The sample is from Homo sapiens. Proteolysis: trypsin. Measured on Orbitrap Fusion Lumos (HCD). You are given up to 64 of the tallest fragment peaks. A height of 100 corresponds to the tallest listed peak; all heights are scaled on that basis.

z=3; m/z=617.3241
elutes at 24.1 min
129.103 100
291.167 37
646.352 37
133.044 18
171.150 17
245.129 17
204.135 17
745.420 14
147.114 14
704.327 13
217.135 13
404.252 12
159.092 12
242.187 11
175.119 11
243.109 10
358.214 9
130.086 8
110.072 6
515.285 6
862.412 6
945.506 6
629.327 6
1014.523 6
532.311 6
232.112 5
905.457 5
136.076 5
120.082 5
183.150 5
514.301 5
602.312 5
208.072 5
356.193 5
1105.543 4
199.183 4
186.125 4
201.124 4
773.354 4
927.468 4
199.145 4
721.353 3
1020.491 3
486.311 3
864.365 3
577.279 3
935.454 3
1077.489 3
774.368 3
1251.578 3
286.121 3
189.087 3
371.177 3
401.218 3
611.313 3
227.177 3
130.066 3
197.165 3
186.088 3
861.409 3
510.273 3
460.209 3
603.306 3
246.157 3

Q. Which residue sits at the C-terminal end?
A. It is lysine (K).

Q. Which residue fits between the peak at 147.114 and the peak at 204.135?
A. The match is glycine (G): gap 57.021, residue mass 57.021.

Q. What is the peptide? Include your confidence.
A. LKPFLGSSDC(cam)VNQISGK (confidence 99%)

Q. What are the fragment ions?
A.
mz,ion
120.082,imm(F)
129.103,y1-18
130.086,y1-17
133.044,imm(C(cam))
147.114,y1
186.125,y2-18
204.135,y2
242.187,b2
291.167,y3
356.193,internal-NQI
358.214,internal-PFL
404.252,y4
486.311,b4
514.301,y5-18
515.285,y5-17
532.311,y5
611.313,precursor-18^3+
629.327,y6-17
646.352,y6
745.420,y7
905.457,y8
945.506,b9
1020.491,y9
1105.543,b10
1251.578,y12

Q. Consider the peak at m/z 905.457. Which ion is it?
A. For m/z 905.457, the assignment is y8: the last 8 residues (CVNQISGK), charge 1+.